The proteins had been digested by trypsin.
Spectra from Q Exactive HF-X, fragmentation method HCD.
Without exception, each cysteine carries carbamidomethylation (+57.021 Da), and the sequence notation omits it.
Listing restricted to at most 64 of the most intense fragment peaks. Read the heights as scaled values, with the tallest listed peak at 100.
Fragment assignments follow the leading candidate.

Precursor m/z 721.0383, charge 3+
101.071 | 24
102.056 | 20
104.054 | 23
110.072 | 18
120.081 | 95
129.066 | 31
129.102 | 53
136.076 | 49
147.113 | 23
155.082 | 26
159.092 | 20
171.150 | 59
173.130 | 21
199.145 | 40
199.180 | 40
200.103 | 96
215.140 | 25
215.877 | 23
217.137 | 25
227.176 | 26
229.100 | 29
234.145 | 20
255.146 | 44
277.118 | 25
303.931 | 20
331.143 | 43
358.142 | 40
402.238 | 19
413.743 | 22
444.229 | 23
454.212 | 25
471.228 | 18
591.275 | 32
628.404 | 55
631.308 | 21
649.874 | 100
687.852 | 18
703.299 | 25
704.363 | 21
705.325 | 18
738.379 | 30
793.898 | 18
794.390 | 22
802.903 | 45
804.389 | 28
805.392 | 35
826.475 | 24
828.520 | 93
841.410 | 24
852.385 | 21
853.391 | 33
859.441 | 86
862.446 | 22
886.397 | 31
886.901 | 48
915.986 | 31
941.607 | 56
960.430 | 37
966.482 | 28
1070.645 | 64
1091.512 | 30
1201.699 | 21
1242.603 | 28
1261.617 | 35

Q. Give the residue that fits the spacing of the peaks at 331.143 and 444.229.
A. Observed 113.086, residue mass 113.084, matched to leucine or isoleucine (L/I).

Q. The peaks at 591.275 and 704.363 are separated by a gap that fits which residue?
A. It works out to 113.088, which fits leucine or isoleucine (L/I) (residue mass 113.084).

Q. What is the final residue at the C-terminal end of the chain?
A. The residue is lysine (K).

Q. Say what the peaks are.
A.
- y1 +K, 147.113
- y3 +CF, 454.212
- y4 +H, 591.275
- y5 +L, 704.363
- y6 +H, 841.410
- y8 +SY, 1091.512
- y10 +GL, 1261.617
- y10^2+, 631.308
- y11^2+ +L, 687.852
- y12^2+ +T, 738.379
- y13^2+ +E, 802.903
- y14^2+ +I, 859.441
- y15^2+ +I, 915.986
- b2 +GA, 129.066
- b3 +A, 200.103
- b4 +M, 331.143
- b5 +I, 444.229
- y1-H2O, 129.102
- y13-H2O^2+, 793.898
- y13-NH3^2+, 794.390
- a2, 101.071
- imm. E, 102.056
- imm. M, 104.054
- imm. H, 110.072
- imm. F, 120.081
- imm. Y, 136.076

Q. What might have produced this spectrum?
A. GAAMIIETLGLSYHLHCFK
How sure: very strong
Further peaks fit a co-eluting peptide: GSPMEISLPIALSK/2 at m/z 721.90, with y2 234.145, y6 628.404, y8 828.520, y9 941.607, y10 1070.645